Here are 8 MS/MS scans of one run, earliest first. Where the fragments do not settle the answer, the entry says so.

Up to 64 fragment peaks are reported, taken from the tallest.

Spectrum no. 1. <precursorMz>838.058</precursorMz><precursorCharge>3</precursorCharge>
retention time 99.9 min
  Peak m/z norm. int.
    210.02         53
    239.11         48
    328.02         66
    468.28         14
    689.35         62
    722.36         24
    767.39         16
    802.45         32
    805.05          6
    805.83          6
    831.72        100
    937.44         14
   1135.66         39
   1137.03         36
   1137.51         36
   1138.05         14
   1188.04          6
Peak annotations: 689.35 [y7]; 802.45 [y8]; 1137.03 [y22++]; 239.11 [b2]; 805.83 [b15++]; 831.72 [precursor-H2O+++]
Sequence: HTSEALGDYC(cam)AGPNHVLPTSGTAR as its M+1 isotope
Match confidence: 40%
Other contenders: HTSEALGDYC(cam)AGPN(deam)HVLPTSGTAR [15%]
Observed mass: 2511.152 Da (M+1 peak)

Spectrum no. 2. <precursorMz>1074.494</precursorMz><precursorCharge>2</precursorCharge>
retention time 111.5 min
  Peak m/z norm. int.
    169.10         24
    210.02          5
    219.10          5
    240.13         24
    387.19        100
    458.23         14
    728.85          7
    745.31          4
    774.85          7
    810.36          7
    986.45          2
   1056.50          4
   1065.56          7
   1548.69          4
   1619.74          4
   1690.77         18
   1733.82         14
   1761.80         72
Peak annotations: 219.10 [y2]; 387.19 [y4]; 458.23 [y5]; 1056.50 [b11]; 1548.69 [b15]; 774.85 [b15++]; 1619.74 [b16]; 810.36 [b16++]; 1690.77 [b17]; 1761.80 [b18]; 1733.82 [a18]; 169.10 [internal AP]; 240.13 [internal AAP]
Sequence: GRNN(deam)VAGGTEVYAEEAAAPAAE
Match confidence: 40%
Other contenders: GRN(deam)NVAGGTEVYAEEAAAPAAE [40%]
Observed mass: 2146.973 Da

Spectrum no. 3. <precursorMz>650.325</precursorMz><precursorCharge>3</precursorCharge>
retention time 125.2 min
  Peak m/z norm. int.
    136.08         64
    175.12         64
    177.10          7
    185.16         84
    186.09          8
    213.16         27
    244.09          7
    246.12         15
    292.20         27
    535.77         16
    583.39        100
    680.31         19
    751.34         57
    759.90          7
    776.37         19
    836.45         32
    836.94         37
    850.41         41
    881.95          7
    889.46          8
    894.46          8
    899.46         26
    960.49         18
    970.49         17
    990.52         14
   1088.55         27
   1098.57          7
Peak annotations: 680.31 [y5]; 751.34 [y6]; 850.41 [y7]; 213.16 [b2]; 899.46 [b8]; 970.49 [b9]; 1098.57 [b10]; 776.37 [b14-H2O++]; 185.16 [a2]
Sequence: VLTRDGQEAQVAWDTMK as its M+1 isotope
Match confidence: 90%
Calculated monoisotopic mass: 1946.9520 Da; Matched intensity: 39%; Protein match: Penicillin-binding protein 1A (mrcA, Q88CU6); Protein positions: 360-376; Observed mass: 1947.953 Da (M+1 peak)

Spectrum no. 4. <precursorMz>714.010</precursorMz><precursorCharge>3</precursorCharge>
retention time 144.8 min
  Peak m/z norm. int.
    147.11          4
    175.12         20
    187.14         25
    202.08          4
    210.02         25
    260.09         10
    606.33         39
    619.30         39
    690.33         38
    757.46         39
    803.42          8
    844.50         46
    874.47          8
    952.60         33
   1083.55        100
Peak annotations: 175.12 [y1]; 619.30 [y5]; 690.33 [y6]; 803.42 [y7]; 874.47 [y8]; 202.08 [b2]
Sequence: NSSGPDLHQAQEALAGNLC(cam)R as its M+2 isotope
Match confidence: 90%
Calculated monoisotopic mass: 2136.9971 Da; Matched intensity: 27%; Protein match: Xanthine dehydrogenase subunit XdhA (xdhA, Q88F21); Protein positions: 128-147; Observed mass: 2139.008 Da (M+2 peak)

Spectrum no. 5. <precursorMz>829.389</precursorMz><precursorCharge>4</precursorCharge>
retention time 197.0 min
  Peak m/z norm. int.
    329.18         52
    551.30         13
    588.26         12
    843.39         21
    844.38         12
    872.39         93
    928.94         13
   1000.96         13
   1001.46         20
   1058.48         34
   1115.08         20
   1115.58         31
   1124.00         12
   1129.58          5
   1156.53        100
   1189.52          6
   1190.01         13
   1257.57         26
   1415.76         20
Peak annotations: 551.30 [y4]; 843.39 [y6]; 1156.53 [y9]; 1257.57 [y10]; 872.39 [y15++]; 928.94 [y16++]; 1000.96 [y18++]; 1058.48 [y19++]; 1124.00 [y20++]; 329.18 [b3]; 1001.46 [y18++ isotope]
Sequence: SIQLGFSSVM(ox)MDGSLGEDGKTPTDYEYNVR as its M+2 isotope
Match confidence: 75%
Other contenders: SIQLGFSSVMM(ox)DGSLGEDGKTPTDYEYNVR as its M+2 isotope [15%]
Protein match: Fructose-1,6-bisphosphate aldolase (fba, Q88D67); Protein positions: 94-123; Observed mass: 3313.527 Da (M+2 peak)

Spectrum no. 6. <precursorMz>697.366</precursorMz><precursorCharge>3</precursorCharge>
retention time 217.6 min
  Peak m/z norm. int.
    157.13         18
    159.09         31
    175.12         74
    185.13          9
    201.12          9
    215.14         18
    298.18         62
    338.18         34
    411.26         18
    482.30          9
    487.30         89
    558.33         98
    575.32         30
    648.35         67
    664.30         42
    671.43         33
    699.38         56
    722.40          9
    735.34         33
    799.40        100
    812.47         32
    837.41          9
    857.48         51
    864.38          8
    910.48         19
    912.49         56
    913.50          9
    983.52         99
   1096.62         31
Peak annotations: 175.12 [y1]; 338.18 [y2]; 664.30 [y6]; 735.34 [y7]; 215.14 [b2]
Sequence: LTEDAGVTVLLLEAGGPDYR as its M+1 isotope
Match confidence: 90%
Calculated monoisotopic mass: 2088.0739 Da; Matched intensity: 17%; Protein match: Oxygen-dependent choline dehydrogenase (betA, Q88CW6); Protein positions: 23-42; Observed mass: 2089.076 Da (M+1 peak)

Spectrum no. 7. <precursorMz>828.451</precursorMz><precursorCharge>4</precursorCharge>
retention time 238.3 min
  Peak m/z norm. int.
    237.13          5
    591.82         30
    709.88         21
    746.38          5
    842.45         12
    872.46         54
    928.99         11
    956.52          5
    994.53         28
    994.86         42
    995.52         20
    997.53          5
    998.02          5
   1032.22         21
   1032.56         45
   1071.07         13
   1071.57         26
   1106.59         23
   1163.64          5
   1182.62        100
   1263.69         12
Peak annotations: 1182.62 [y11]; 591.82 [y11++]; 709.88 [y13++]; 872.46 [y16++]; 928.99 [y17++]; 997.53 [y18++]; 1071.07 [y19++]; 1106.59 [y20++]; 842.45 [y23+++]; 956.52 [y26+++]; 994.53 [y27+++]; 1032.22 [y28+++]; 237.13 [internal VH]; 1032.56 [y28+++ isotope]; 1071.57 [y19++ isotope]
Sequence: TLLNNDISLLAFHLPLDVHPDVGNNVQLAR as its M+2 isotope
Match confidence: 85%
Calculated monoisotopic mass: 3307.7677 Da; Matched intensity: 82%; Protein match: GTP cyclohydrolase 1 type 2 homolog (ybgI, Q88NB0); Protein positions: 87-116; Observed mass: 3309.775 Da (M+2 peak)

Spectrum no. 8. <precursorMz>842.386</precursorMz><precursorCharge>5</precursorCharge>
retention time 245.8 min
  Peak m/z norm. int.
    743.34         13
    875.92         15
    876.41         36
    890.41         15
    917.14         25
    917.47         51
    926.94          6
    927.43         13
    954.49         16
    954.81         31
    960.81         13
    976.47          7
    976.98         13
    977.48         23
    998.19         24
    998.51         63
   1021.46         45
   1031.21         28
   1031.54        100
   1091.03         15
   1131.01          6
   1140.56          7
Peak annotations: 1131.01 [y18++]; 743.34 [b7]; 890.41 [b8]; 1021.46 [b9]
Sequence: GRMPVSDFMPYTWYNTPNIHFC(cam)TFADFEELVHER as its M+1 isotope
Match confidence: 55%
Observed mass: 4206.894 Da (M+1 peak)

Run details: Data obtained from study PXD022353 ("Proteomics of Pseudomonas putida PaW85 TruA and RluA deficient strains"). Taxonomy: Pseudomonas putida KT2440. Conditions of this sample: strain: PaW85 (KT2440 isogenic); material: whole cells; genotype: rluA deletion; medium: M9 glucose + casamino acids; time: mid-log phase. Enzyme: trypsin. What were the spectra measured on? LTQ Orbitrap XL.